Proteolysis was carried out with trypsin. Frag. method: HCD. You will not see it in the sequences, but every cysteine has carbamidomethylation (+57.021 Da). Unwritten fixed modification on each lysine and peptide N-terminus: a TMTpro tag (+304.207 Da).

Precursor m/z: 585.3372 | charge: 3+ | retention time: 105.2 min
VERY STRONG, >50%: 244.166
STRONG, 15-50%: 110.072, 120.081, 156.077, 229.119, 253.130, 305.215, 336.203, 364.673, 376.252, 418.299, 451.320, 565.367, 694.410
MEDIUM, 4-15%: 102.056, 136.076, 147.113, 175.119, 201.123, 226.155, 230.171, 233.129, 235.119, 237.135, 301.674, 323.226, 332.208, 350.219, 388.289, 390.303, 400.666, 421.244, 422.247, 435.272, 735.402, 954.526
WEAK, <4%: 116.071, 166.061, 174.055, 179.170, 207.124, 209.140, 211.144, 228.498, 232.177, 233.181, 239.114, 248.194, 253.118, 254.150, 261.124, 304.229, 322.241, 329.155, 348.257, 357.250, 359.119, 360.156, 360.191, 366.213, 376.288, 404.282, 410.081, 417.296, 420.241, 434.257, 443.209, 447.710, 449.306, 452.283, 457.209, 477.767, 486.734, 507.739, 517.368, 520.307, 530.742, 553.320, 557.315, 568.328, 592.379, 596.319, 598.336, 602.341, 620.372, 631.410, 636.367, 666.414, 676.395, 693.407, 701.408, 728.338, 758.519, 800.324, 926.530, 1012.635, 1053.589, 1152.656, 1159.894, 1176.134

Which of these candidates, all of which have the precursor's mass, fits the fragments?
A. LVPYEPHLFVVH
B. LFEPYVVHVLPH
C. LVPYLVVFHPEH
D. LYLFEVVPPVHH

Choose B, LFEPYVVHVLPH. The counts of b and y ions that match are 3 for A, 12 for B, 3 for C and 2 for D.

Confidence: almost certain
Interpreted peaks: 102.056: imm(E); 110.072: imm(H); 120.081: imm(F); 136.076: imm(Y); 156.077: y1; 235.119: y2-H2O; 253.130: y2; 301.674: y5^2; 305.215: cleaved tag; 336.203: internal VVH; 350.219: internal HVL; 360.191: internal PYV; 366.213: y3; 390.303: a1; 418.299: b1; 435.272: internal VVHV; 565.367: b2; 596.319: internal PYVVH; 602.341: y5; 666.414: a3; 676.395: b3-H2O; 694.410: b3; 701.408: y6; 926.530: a5; 954.526: b5; 1053.589: b6; 1152.656: b7